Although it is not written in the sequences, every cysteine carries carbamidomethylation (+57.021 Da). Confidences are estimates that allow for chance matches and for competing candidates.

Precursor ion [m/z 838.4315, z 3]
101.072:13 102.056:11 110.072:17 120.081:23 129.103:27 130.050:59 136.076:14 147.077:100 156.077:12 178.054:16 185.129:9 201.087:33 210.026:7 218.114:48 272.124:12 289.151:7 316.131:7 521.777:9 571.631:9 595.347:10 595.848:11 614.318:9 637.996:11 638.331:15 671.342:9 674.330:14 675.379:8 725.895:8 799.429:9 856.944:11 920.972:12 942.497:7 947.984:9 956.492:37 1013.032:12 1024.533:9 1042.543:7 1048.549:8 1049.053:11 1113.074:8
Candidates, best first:
  KYRDLHQTPPLTFDQALAEAAQ: very high
Chemical formula: C112H173N31O35 | Calculated monoisotopic mass: 2512.2710 Da | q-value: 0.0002 | Observed mass: 2512.273 Da | Stretches of unproven order: K1-T8, P9-T12
Fragment assignments: y1 (147.08); y2 (218.11); y3 (289.15); b8 (1042.54); b8++ (521.78); b12++ (725.90); b13++ (799.43); b14++ (856.94); b15++ (920.97); b16++ (956.49); b17++ (1013.03); b18++ (1048.55); b19++ (1113.07); y1-NH3 (130.05); y2-NH3 (201.09); y3-NH3 (272.12); b8-H2O (1024.53); b16-NH3++ (947.98); int(AL) (185.13); int(PPLTFD) (671.34); Imm-Q (101.07); Imm-E (102.06); Imm-H (110.07); Imm-F (120.08); Imm-Y (136.08); b18++ 13C (1049.05)

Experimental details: Source species: Macrostomum lignano. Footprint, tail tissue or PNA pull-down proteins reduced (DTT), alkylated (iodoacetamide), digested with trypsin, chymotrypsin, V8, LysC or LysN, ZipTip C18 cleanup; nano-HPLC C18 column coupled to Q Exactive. Sample conditions: strain: DV1; material: tail tissue; extract: deglycosylated. For digestion, Lys-N was used. Data were collected with HCD fragmentation on Q Exactive.